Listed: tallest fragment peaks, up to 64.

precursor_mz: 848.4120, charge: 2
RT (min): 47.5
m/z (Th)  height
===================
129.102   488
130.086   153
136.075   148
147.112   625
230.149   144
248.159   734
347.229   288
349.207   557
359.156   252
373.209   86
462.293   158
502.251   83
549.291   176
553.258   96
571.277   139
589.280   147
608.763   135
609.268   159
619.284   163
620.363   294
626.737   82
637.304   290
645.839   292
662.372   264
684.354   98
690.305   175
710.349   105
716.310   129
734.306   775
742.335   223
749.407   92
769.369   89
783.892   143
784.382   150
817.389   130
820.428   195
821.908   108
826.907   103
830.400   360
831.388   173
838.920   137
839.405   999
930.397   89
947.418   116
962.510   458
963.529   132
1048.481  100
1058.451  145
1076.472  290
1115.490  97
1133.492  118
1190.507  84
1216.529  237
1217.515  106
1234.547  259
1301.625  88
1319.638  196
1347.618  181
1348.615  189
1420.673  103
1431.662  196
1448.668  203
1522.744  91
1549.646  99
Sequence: EFEGRDNVEGTLTTK [99%]
Precursor mass error: -1.0 ppm | Cleavages seen: 12 of 14 | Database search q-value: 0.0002
Peak annotations:
mz,ion
839.405,parent-H2O++
734.306,b6+
248.159,y2+
147.112,y1+
349.207,y3+
129.102,y1-H2O+
962.510,y9+
620.363,y6+
645.839,y12++
1076.472,b9+
1234.547,b11+
1216.529,b11-H2O+
1448.668,b13+
1431.662,b13-NH3+
1348.615,b12+ iso1
1347.618,b12+
619.284,b5+
609.268,b11-NH3++
462.293,y4+
130.086,y1-NH3+
1058.451,b9-H2O+
230.149,y2-H2O+
783.892,y14++
608.763,b11-H2O++
716.310,b6-H2O+
1133.492,b10+
947.418,b8+
1217.515,b11-NH3+
710.349,y13++
1420.673,a13+
1115.490,b10-H2O+
749.407,y7+
930.397,b8-NH3+
373.209,int. GTLT

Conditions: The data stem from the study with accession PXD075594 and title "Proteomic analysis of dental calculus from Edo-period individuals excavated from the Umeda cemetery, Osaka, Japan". Experimental condition: organism: Homo sapiens; material: dental calculus (archaeological). Peptides were produced with trypsin as the protease. Instrument used: Q Exactive Plus. Fragmentation used: HCD.